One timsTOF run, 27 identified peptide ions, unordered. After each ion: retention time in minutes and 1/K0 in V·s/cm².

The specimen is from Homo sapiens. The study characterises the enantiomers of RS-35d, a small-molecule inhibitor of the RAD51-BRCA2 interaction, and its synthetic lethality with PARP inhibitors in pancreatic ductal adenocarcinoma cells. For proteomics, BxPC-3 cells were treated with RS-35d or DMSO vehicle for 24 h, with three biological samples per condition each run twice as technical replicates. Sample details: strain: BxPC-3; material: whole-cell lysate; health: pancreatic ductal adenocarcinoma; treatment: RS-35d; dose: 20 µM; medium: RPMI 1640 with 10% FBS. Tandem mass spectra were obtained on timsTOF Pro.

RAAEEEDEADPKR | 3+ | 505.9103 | 10.3 min | 0.830
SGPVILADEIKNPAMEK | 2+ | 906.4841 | 34.1 min | 1.168
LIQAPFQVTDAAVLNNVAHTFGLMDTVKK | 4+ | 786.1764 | 56.2 min | 1.027
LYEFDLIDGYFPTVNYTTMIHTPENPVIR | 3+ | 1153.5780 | 58.0 min | 1.109
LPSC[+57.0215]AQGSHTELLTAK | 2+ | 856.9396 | 23.0 min | 1.150
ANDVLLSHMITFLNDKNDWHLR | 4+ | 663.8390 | 48.8 min | 0.887
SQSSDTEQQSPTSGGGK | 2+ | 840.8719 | 11.0 min | 0.985
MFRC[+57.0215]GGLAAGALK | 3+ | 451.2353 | 29.7 min | 0.754
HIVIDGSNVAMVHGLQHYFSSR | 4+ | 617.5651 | 37.6 min | 0.929
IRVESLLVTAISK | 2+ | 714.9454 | 39.8 min | 1.029
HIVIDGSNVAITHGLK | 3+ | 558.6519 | 28.1 min | 0.871
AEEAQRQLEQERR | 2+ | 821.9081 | 12.4 min | 1.049
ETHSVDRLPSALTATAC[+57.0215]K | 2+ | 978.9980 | 25.4 min | 1.144
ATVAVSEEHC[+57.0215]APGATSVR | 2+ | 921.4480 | 19.6 min | 1.166
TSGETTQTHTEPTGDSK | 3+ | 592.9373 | 7.6 min | 0.809
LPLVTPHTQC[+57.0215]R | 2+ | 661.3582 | 21.6 min | 0.974
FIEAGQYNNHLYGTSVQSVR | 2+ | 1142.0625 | 30.2 min | 1.264
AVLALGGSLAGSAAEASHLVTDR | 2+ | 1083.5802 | 44.2 min | 1.394
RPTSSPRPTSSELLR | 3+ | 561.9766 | 16.8 min | 0.811
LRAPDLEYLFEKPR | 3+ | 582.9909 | 38.9 min | 0.909
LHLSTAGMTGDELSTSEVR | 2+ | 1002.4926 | 31.8 min | 1.161
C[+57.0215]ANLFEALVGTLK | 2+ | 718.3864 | 56.6 min | 1.046
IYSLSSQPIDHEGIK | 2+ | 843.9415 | 28.1 min | 1.125
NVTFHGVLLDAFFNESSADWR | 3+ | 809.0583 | 58.7 min | 0.941
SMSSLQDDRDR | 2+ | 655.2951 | 13.9 min | 0.961
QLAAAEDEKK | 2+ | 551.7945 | 7.7 min | 0.893
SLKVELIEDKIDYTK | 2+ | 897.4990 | 32.9 min | 1.160